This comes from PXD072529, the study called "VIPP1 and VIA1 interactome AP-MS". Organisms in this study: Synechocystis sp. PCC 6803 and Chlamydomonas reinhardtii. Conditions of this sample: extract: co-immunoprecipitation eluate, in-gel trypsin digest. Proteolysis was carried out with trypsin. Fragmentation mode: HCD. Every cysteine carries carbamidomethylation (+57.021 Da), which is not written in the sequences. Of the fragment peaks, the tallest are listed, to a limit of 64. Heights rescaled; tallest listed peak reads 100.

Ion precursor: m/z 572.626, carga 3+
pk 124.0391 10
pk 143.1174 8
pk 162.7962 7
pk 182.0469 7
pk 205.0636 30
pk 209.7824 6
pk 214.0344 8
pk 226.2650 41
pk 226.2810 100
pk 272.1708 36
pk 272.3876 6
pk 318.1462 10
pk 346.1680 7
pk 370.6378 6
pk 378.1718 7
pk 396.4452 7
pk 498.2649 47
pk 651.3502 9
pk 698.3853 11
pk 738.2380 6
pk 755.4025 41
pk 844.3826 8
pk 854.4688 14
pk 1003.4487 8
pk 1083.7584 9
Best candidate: GM(ox)LPSTTSAVGSLPEPR (confident)
Modified residues: oxidation on M2
Chemical formula: C72H122N20O26S
Theoretical neutral mass: 1714.8560 Da
Explained intensity: 44%
Backbone bonds with an ion: 7 of 16
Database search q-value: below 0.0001
Species: Chlamydomonas reinhardtii
Fragment ions: {"b2": 205.0636, "y2": 272.1708, "b3": 318.1462, "y4": 498.2649, "y6": 698.3853, "y7": 755.4025, "b9-H2O": 844.3826, "y8": 854.4688}